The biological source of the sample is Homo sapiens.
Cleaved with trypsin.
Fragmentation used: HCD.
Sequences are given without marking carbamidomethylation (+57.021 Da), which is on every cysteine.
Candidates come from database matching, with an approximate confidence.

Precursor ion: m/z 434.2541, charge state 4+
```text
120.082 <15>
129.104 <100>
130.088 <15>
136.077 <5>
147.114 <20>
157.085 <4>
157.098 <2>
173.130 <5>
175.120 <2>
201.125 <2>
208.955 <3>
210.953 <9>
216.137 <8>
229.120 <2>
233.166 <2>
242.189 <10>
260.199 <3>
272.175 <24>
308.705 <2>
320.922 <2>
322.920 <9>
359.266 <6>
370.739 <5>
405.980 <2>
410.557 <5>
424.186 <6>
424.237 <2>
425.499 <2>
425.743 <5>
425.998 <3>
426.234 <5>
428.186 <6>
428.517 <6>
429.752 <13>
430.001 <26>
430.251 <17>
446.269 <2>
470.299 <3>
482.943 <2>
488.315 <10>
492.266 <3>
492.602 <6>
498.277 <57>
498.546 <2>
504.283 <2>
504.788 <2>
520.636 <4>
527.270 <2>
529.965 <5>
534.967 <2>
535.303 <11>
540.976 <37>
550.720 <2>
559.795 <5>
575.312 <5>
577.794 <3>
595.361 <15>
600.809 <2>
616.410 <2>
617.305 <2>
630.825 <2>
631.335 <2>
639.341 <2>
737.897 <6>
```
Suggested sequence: LKSKQEEFQKEVLK (high)
Molecular formula: C78H132N20O24
Monoisotopic mass: 1732.9723 Da
Matched intensity: 69%
Bonds covered: 10 of 13
Neutral mass: 1732.987 Da
Labelled peaks: 120.082: immonium F, 129.104: y1-H2O, 130.088: y1-NH3, 147.114: y1, 201.125: EV-CO internal, 216.137: KS internal, 229.120: EV internal, 242.189: b2, 260.199: y2, 308.705: y5++, 359.266: y3, 405.980: y13++++, 429.752: parent-H2O++++, 430.001: parent-NH3++++, 430.251: parent-NH3++++ isotope, 446.269: y7++, 470.299: y4-H2O, 488.315: y4, 492.266: b12+++, 498.277: y12+++, 529.965: b13+++, 540.976: y13+++, 559.795: b9++, 575.312: y9++, 616.410: y5, 630.825: y10-NH3++, 639.341: y10++, 737.897: b12++